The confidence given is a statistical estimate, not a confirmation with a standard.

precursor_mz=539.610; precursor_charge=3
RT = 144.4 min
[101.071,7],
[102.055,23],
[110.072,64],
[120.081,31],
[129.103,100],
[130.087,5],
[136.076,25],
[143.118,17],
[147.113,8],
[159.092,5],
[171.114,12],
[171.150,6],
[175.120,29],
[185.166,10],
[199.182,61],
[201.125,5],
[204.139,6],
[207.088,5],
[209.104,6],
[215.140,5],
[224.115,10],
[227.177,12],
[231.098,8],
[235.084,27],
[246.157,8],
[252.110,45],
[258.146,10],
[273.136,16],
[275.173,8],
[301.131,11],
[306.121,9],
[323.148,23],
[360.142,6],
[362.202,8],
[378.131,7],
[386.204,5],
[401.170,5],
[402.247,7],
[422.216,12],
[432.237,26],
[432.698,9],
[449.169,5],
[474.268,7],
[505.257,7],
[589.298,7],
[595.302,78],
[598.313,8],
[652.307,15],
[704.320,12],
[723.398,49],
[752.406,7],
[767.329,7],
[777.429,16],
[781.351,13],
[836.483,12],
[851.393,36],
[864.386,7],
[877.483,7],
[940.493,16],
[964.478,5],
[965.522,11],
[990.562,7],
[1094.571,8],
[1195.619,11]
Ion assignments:
y1	175.12
y2	246.16
y3	432.24
y4	595.30
y5	723.40
y5(2+)	362.20
y6	836.48
y7	965.52
y8	1094.57
y9	1195.62
y9(2+)	598.31
b2	252.11
b3	323.15
b4	422.22
b6	652.31
b7	781.35
b2-17	235.08
b3-17	306.12
b5-18	505.26
a2	224.12
int AV-28	143.12
int AV	171.11
int VT	201.13
int HA	209.10
int TE	231.10
int TEE	360.14
E immonium	102.06
H immonium	110.07
Y immonium	136.08
W immonium	159.09
Putative IDs:
  NHAVTEEIKYWAR | 0.99
Molecular formula: C73H109N21O21; Monoisotopic mass: 1615.8107 Da; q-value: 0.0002; Precursor neutral mass: 1615.808 Da; Order not shown by the fragments: N1-H2

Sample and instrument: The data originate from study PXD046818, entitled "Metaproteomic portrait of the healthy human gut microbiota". Digestion enzyme: trypsin. Acquisition details: instrument orbitrap, fragmentation HCD.